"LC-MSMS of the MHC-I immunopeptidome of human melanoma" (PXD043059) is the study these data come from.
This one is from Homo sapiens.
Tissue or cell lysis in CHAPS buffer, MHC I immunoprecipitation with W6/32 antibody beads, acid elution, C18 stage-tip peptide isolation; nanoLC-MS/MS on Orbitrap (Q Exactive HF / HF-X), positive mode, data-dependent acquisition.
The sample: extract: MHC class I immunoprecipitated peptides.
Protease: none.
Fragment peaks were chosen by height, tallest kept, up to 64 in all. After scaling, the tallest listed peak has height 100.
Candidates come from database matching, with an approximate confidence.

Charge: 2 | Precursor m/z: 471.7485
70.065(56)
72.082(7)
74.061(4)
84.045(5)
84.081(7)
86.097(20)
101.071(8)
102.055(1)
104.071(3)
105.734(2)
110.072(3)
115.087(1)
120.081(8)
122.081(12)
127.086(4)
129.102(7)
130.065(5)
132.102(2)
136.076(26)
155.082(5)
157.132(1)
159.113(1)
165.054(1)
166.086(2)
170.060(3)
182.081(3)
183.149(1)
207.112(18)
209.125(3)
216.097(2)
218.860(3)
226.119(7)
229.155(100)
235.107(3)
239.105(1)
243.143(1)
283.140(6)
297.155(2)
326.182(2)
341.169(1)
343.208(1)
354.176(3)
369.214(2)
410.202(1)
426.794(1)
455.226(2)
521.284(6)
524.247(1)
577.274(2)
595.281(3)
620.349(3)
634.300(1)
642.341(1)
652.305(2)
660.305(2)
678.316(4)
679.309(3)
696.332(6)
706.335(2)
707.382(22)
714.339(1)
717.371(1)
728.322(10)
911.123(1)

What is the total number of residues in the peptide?
10 amino acid residues.

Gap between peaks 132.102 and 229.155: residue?
A gap of 97.053 fits proline (P), residue mass 97.053.

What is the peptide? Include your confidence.
GPQATTGTPL
Match confidence: 0.99

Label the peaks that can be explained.
132.102 -> y1, 229.155 -> y2, 155.082 -> b2, 283.140 -> b3, 354.176 -> b4, 455.226 -> b5, 714.339 -> b8, 369.214 -> y4-18, 642.341 -> y7-18, 595.281 -> b7-18, 696.332 -> b8-18, 127.086 -> a2, 326.182 -> a4, 226.119 -> internal-PQ, 297.155 -> internal-PQA, 70.065 -> immonium P, 74.061 -> immonium T, 84.045 -> immonium Q-17, 86.097 -> immonium L/I, 101.071 -> immonium Q

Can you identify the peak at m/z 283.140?
m/z 283.140 is labelled b3, which refers to the first 3 residues (GPQ), charge 1+.

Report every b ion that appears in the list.
b2, b3, b4, b5 and b8.